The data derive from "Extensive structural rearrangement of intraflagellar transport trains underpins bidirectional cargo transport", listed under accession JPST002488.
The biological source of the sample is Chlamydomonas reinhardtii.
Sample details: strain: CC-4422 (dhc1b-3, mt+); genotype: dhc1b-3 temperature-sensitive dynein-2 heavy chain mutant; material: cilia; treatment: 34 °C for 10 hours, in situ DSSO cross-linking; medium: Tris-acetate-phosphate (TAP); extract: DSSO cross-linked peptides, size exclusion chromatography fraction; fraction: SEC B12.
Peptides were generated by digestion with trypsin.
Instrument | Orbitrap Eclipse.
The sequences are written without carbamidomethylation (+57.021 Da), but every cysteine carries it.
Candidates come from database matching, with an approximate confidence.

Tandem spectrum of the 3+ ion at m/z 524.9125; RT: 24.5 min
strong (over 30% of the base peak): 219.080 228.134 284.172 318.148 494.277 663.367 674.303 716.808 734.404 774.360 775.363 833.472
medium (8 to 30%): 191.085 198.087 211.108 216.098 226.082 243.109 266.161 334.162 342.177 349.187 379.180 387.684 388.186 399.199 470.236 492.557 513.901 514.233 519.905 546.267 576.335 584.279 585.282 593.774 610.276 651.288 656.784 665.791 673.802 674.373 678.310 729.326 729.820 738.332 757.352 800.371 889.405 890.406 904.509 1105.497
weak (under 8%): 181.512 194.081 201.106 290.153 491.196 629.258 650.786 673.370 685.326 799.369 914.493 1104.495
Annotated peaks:
  284.172 y2+
  399.199 y3+
  546.267 y4+
  774.360 y6+
  387.684 y6++
  228.134 b2+
  342.177 b3+
  470.236 b4+
  584.279 b5+
  685.326 b6+
  799.369 b7+
  266.161 y2-H2O+
  211.108 b2-NH3+
Sequence: VQNQNTNPMFDHK (confidence 0.99)
Theoretical neutral mass: 1571.7151 Da; Share of listed intensity explained: 20%; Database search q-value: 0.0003; Species: Chlamydomonas reinhardtii; Precursor neutral mass: 1571.716 Da; Order not fixed by the main ion series: V1-Q2, P8-M9, H12-K13